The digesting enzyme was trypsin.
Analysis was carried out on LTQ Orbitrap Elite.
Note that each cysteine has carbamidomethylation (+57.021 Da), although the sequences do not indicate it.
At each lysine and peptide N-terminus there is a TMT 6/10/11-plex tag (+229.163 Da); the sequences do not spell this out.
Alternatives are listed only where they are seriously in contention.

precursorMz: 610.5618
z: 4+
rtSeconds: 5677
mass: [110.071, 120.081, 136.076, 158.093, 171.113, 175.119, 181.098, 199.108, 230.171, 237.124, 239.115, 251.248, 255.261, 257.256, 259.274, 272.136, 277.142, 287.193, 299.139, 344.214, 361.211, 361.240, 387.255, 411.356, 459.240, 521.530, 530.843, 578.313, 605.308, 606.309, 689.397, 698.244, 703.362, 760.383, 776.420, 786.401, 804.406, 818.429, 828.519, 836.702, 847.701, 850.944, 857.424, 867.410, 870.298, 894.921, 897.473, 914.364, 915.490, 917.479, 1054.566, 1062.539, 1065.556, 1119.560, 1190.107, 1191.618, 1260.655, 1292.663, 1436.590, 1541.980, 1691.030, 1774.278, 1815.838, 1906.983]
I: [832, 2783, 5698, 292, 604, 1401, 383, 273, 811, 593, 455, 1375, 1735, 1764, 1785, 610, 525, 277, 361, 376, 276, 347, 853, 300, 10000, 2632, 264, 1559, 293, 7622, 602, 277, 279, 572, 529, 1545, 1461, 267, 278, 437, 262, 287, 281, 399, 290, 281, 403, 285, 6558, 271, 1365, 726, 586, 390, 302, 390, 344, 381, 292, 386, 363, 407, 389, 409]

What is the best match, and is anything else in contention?
1) GGDFPTYYTHRPETVISNR: 99%

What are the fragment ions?
175.119 -> y1, 689.397 -> y6, 915.490 -> y8, 287.193 -> b1, 344.214 -> b2, 459.240 -> b3, 606.309 -> b4, 703.362 -> b5, 804.406 -> b6, 158.093 -> y1-17, 272.136 -> y2-17, 897.473 -> y8-18, 1054.566 -> y9-17, 1191.618 -> y10-17, 1292.663 -> y11-17, 786.401 -> b6-18, 867.410 -> b13-17^2, 578.313 -> a4, 776.420 -> a6, 171.113 -> internal PT-28, 181.098 -> internal PT-18, 199.108 -> internal PT, 239.115 -> internal TH, 110.071 -> imm H, 120.081 -> imm F, 136.076 -> imm Y, 230.171 -> tag ion

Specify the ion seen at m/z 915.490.
m/z 915.490 is labelled y8, which refers to the last 8 residues (PETVISNR), charge 1+.

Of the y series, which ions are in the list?
y1, y6 and y8.

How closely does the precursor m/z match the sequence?
Referenced to the computed m/z of 610.5618, the error is 0.0 ppm.

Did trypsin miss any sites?
Count: 0.